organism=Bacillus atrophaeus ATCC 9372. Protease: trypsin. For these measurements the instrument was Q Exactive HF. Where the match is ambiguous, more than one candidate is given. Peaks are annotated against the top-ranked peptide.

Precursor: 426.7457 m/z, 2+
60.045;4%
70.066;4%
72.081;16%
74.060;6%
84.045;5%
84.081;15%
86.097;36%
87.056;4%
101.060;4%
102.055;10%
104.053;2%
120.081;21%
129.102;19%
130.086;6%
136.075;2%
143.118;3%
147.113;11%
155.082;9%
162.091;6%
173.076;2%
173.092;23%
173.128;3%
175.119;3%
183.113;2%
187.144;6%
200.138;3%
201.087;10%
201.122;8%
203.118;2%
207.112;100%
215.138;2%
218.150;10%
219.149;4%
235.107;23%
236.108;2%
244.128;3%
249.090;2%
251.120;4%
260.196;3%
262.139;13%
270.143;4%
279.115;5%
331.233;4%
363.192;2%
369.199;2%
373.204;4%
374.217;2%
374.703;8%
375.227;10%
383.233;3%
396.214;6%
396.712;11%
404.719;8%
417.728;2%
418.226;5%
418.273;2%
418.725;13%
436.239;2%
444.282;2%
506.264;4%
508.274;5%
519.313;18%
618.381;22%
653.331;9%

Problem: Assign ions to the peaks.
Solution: 147.113 -> y1, 218.150 -> y2, 331.233 -> y3, 519.313 -> y5, 618.381 -> y6, 383.233 -> y7(2+), 235.107 -> b2, 129.102 -> y1-H2O, 130.086 -> y1-NH3, 200.138 -> y2-H2O, 201.122 -> y2-NH3, 60.045 -> a1, 207.112 -> a2, 72.081 -> V immonium, 74.060 -> T immonium, 84.081 -> K-NH3 immonium, 86.097 -> L/I immonium, 120.081 -> F immonium

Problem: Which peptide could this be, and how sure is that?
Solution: SFVTSLAK
Posterior probability: 99%
Runners-up: -